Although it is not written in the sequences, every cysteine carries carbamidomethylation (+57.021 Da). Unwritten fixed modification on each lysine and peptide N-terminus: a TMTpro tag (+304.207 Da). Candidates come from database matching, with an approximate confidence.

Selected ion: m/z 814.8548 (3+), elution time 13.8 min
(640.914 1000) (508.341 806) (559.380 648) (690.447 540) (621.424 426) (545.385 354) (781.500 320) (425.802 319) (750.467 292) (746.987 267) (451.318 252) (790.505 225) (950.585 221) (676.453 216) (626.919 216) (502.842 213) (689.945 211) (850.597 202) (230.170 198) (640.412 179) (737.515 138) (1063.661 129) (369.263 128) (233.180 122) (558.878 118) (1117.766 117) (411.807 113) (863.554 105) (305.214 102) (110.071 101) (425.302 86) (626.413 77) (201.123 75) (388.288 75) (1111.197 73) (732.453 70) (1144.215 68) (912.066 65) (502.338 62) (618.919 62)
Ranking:
1) KIPGIYVLSLEIGK - secure
Modified residues: only the fixed ones
Chemical formula: C97[13C]21H199N19[15N]6O28
Error: -0.7 ppm
Explained intensity: 73%
Cleavages seen: 12 of 13
Order not shown by the fragments: P3-G4
Interpreted peaks: 201.123 [LS internal], 305.214 [whole tag], 369.263 [b1²⁺], 425.802 [b2²⁺], 451.318 [y1], 502.842 [b4²⁺], 508.341 [y2], 559.380 [b5²⁺], 621.424 [y3], 640.914 [b6²⁺], 690.447 [b7²⁺], 732.453 [y4-H2O], 737.515 [b1], 746.987 [b8²⁺], 750.467 [y4], 781.500 [b9-H2O²⁺], 790.505 [b9²⁺], 850.597 [b2], 863.554 [y5], 950.585 [y6], 1063.661 [y7], 1117.766 [b5]

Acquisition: Species: Homo sapiens. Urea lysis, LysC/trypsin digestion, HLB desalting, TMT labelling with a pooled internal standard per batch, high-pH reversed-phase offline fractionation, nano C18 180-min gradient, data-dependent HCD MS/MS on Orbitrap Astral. Conditions of this sample: run type: fraction series; material: spinal cord tissue; extract: high-pH reversed-phase peptide fraction; fraction: 54. The digestion used trypsin. Acquired on Orbitrap Astral with HCD.